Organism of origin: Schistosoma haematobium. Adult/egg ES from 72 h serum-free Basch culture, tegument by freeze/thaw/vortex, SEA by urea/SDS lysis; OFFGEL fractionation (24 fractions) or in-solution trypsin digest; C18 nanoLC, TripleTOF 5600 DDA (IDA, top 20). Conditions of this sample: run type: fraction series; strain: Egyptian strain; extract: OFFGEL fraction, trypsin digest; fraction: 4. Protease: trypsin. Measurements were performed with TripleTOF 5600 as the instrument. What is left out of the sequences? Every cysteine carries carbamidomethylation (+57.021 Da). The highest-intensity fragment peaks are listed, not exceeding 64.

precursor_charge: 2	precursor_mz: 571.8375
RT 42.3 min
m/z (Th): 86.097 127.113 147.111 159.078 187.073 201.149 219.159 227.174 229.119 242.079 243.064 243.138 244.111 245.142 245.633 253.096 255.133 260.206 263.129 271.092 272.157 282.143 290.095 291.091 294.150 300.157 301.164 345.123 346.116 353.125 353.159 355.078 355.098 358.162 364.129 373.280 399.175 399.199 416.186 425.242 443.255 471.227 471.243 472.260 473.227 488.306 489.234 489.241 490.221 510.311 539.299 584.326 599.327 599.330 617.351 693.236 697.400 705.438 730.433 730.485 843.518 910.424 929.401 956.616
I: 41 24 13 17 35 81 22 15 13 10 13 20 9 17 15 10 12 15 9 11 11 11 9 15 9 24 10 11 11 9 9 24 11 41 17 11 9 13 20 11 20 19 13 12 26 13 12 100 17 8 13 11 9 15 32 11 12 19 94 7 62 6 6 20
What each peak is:
imm. L/I 86.10
y_1 147.11
a_2 159.08
b_2 187.07
a_3 272.16
b_3-H2O 282.14
b_3 300.16
b_3 M+1 301.16
internal LED 358.16
y_3 373.28
internal LLED 471.24
y_4 488.31
y_5-H2O 599.33
y_5 617.35
y_6 730.43
y_7 843.52
y_8 956.62
Peptide call: DALLLEDLIK [confident]
Modifications: none
Precursor neutral mass: 1141.660 Da